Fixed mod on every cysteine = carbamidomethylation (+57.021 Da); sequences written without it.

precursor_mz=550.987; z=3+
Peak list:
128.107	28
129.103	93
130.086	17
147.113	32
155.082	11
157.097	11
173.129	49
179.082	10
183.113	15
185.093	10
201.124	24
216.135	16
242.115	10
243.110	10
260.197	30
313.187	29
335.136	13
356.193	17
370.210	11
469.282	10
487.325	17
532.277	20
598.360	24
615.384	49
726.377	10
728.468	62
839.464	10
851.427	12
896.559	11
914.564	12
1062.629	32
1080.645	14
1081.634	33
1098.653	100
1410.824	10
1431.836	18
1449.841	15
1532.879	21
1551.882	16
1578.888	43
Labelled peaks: -
Top candidate: unassigned

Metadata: The sample analysed here came from Flavobacterium johnsoniae. Sample details: strain: CJ1827 (streptomycin-resistant derivative of ATCC 17061); material: cell lysate; medium: Casitone Yeast Extract (CYE); extract: anti-GFP co-immunoprecipitation after DSSO cross-linking. Cleaved with trypsin. The data come from Q Exactive Plus. The peak lists were processed by MaxQuant, which moves fragments of known charge to their 1+ m/z.